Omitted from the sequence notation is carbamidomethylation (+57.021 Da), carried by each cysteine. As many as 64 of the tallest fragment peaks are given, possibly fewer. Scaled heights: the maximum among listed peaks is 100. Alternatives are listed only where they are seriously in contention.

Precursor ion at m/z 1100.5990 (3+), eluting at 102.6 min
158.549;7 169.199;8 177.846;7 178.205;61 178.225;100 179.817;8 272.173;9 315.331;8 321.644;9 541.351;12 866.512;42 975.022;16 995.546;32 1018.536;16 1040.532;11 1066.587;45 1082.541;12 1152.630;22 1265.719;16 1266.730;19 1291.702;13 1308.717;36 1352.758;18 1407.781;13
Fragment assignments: 272.173 [y(2) +PR], 541.351 [y(5) +VVA], 866.512 [y(8) +PVE], 995.546 [y(9) +E], 1066.587 [y(10) +A], 1308.717 [y(11) +K[GG]], 1407.781 [y(12) +V], 1291.702 [y(23)^2], 1152.630 [b(10)], 1265.719 [b(11) +L], 1352.758 [b(12) +S], 1266.730 [b(11) isotope]
Top candidate: SLQELFLAHILSPWGAEVK[GG]AEPVEVVAPR
Certainty: fairly confident, 90%
Modified residues: a diglycine remnant of ubiquitin on K19
Calculated mass: 3298.7714 Da
Mass error: +1.1 ppm
Explained intensity: 51%
Backbone bonds with an ion: 11 of 28
Taxon: Homo sapiens

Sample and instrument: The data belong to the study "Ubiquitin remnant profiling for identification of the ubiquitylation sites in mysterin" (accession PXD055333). Taxonomy: Homo sapiens. Conditions of this sample: strain: HEK293T; material: cells; genotype: mysterin RZ finger mutant (H4509A) overexpression; extract: K-ε-GG ubiquitin remnant peptide enrichment. Cleavage enzyme: trypsin. Precursors were fragmented using HCD; instrument: Orbitrap Fusion Lumos.